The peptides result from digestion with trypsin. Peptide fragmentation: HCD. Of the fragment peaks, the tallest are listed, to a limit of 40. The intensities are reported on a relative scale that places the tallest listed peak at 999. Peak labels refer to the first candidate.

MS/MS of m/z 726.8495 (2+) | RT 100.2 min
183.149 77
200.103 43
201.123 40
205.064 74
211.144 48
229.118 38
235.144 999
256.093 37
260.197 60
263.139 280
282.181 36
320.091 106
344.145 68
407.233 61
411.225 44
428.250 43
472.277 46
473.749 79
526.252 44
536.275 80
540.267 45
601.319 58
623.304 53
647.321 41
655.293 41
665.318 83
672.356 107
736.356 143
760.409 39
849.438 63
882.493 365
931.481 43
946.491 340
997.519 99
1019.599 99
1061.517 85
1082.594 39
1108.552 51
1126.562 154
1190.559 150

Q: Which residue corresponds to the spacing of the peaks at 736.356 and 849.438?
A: The residue mass of leucine or isoleucine (L/I) is 113.084, which matches the gap of 113.082.

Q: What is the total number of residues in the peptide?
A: Peptide length = 12 residues.

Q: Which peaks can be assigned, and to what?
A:
ion	m/z
a2	235.144
y8-CH4SO	882.493
y8	946.491
b2	263.139
y10-CH4SO	1126.562
y10	1190.559
y6	736.356
y6-CH4SO	672.356
y9-CH4SO	997.519
y9	1061.517
y5	665.318
y4	536.275
y8^2	473.749
int PL-CO	183.149
int VED	344.145
y7	849.438
y3	407.233
y2	260.197
y5-CH4SO	601.319
int PL	211.144
y4-CH4SO	472.277
int PLAEE	540.267
int PLAE	411.225
int VE-CO	201.123
int VE	229.118
int PLA	282.181

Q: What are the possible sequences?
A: YVEDPLAEEM[Oxidation]LK
Match confidence: confident, 99%

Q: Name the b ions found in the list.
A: b2.

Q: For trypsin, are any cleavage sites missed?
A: Zero.